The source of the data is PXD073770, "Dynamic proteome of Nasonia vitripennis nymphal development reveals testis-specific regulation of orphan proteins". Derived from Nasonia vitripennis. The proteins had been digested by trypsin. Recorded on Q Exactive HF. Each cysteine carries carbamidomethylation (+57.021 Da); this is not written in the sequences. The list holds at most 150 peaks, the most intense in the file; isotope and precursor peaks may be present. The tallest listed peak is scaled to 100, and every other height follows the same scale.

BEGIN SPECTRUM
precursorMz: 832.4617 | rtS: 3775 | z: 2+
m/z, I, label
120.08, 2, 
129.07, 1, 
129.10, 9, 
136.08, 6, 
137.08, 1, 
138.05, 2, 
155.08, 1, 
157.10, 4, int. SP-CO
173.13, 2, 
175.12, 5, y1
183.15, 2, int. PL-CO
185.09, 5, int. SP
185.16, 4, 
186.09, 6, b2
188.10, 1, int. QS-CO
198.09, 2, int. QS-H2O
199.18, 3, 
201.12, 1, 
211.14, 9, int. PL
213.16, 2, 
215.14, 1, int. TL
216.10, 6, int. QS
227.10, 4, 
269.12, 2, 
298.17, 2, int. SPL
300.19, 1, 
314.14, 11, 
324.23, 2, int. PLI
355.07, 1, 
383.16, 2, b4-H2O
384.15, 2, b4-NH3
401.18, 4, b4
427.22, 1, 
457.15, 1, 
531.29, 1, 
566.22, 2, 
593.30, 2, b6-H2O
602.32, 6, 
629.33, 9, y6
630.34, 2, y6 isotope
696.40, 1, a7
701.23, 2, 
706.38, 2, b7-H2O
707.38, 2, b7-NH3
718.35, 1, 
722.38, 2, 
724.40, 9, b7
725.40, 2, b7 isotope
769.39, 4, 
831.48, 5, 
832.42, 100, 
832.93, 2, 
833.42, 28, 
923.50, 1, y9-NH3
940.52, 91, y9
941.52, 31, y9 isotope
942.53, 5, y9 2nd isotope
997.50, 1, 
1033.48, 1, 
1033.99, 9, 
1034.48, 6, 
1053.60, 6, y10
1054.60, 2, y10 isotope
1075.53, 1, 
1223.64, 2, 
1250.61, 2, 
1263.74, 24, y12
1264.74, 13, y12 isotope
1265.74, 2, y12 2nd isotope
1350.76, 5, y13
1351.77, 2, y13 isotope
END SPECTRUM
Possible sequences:
- GQQSPLIPTLPSQAAR [highly likely, 90%]
Elemental formula: C72H122N22O23
Calculated mass: 1662.9053 Da
Explained intensity: 54%
Bond coverage: 7 of 15
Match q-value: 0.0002
Order not shown by the fragments: G1-Q2, P5-L6, P8-L10, P11-A15